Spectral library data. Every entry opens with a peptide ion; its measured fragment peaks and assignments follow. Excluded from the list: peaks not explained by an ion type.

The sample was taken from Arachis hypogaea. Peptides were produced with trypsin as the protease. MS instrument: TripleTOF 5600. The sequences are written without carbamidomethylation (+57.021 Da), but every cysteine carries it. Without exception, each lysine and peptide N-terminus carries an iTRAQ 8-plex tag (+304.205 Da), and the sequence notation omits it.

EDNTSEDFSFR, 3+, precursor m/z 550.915
158.090, 27% y1-NH3; 175.117, 58% y1; 305.163, 20% y2-NH3; 305.217, 45% whole tag; 409.233, 49% y3; 434.251, 60% b1;
531.273, 27% b2-H2O; 549.296, 47% b2; 556.291, 100% y4; 635.334, 24% a3; 663.330, 81% b3; 671.316, 61% y5;
746.347, 27% b4-H2O; 800.365, 63% y6; 887.386, 31% y7
Certainty: confident, 99%

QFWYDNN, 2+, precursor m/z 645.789
136.075, 87% imm(Y); 159.091, 57% imm(W); 230.075, 25% y2-NH3; 305.213, 29% whole tag; 345.105, 19% y3-NH3; 433.269, 100% b1;
552.341, 26% a2; 580.355, 57% b2; 738.435, 23% a3; 766.438, 23% b3; 929.479, 31% b4; 1044.539, 19% b5;
1158.535, 40% b6
Certainty: confident, 99%

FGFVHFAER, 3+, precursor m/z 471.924
110.070, 100% imm(H); 158.092, 16% y1-NH3; 175.119, 50% y1; 287.140, 10% y2-NH3; 305.212, 27% whole tag; 356.176, 11% int(HFA);
358.173, 21% y3-NH3; 375.203, 24% y3; 424.276, 23% a1; 452.285, 31% b1; 505.246, 11% y4-NH3; 509.312, 17% b2;
522.267, 70% y4; 628.387, 19% a3; 656.378, 34% b3; 659.332, 30% y5; 755.460, 13% b4; 758.371, 12% y6
Certainty: confident, 99%

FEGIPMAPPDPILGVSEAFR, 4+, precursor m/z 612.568
141.102, 12% int(AP-CO); 169.099, 10% int(AP); 175.119, 27% y1; 183.150, 25% int(IP-CO); 201.106, 15% int(PM-CO); 211.145, 11% int(IP);
213.088, 18% int(PD); 217.083, 12% int(SE); 229.096, 16% int(PM); 288.121, 13% int(SEA); 300.135, 9% int(PMA); 305.163, 9% y5²⁺;
305.213, 23% whole tag; 310.142, 80% int(PPD); 381.170, 9% int(APPD); 393.225, 24% y3; 407.189, 10% int(PPDP); 424.285, 16% a1;
452.279, 44% b1; 520.270, 10% int(PPDPI); 581.315, 26% b2; 609.271, 22% int(PMAPPD); 609.290, 52% y5; 638.341, 100% b3;
639.334, 11% b3 isotope; 699.368, 13% y13²⁺; 708.359, 9% y6; 723.421, 16% a4; 751.437, 49% b4; 765.391, 79% y7;
878.467, 52% y8; 979.512, 9% b6; 1088.607, 28% y10; 1089.594, 12% y10 isotope; 1397.774, 15% y13
Certainty: confident, 99%

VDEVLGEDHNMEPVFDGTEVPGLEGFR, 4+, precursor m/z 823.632
175.119, 24% y1; 379.210, 22% y3; 404.273, 23% b1; 519.303, 37% b2; 678.346, 27% y6; 747.435, 24% b4;
775.410, 30% y7; 828.387, 24% b12-NH3²⁺; 836.919, 28% b12²⁺; 874.472, 24% y8; 934.956, 32% b14²⁺; 1046.572, 23% b7;
1161.605, 32% b8; 1412.708, 59% b10; 1672.774, 100% b12; 2130.980, 22% b16
Certainty: confident, 99%